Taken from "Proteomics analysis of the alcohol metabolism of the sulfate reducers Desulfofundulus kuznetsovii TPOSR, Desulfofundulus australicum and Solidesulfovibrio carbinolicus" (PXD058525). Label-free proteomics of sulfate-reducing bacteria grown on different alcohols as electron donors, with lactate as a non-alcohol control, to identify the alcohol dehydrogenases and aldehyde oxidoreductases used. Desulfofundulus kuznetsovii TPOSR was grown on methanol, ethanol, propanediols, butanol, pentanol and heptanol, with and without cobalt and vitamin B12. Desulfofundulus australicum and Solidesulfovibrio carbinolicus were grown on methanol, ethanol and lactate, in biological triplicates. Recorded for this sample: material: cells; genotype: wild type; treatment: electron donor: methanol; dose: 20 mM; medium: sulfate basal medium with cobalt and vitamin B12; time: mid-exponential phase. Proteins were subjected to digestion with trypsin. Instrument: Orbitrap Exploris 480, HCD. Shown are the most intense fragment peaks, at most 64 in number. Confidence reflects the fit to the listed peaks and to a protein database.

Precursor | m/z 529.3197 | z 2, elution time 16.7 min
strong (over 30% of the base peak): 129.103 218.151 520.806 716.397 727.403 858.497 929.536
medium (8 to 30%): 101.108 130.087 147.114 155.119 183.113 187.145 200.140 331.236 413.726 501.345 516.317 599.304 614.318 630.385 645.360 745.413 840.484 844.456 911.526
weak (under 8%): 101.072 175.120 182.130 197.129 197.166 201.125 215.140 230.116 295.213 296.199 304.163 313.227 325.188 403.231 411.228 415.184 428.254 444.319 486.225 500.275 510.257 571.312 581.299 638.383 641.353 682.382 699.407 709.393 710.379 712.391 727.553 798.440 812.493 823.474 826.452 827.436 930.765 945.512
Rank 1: KALDEGLIAK
Probability correct: 99%
Other possibilities: -
Molecular formula: C47H84N12O15; Error: +6.6 ppm; Intensity explained: 71%; Measured neutral mass: 1056.625 Da
What each peak is:
- 101.11: a1
- 129.10: y1-H2O
- 130.09: y1-NH3
- 147.11: y1
- 182.13: b2-H2O
- 183.11: b2-NH3
- 200.14: b2
- 201.13: y2-NH3
- 218.15: y2
- 295.21: b3-H2O
- 296.20: b3-NH3
- 313.23: b3
- 331.24: y3
- 411.23: b4-NH3
- 415.18: internal LDEG
- 428.25: b4
- 444.32: y4
- 501.35: y5
- 520.81: precursor-NH3 2+
- 614.32: b6
- 630.39: y6
- 699.41: a7
- 709.39: b7-H2O
- 710.38: b7-NH3
- 727.40: b7
- 745.41: y7
- 812.49: a8
- 840.48: b8
- 858.50: y8
- 911.53: b9
- 929.54: y9
Probably mixed in: LTQAEIVER (2+, m/z 529.80): y1 175.12, b2 215.14, y2 304.16, y3 403.23, y4 516.32, y5 645.36, y6 716.40, y7 844.46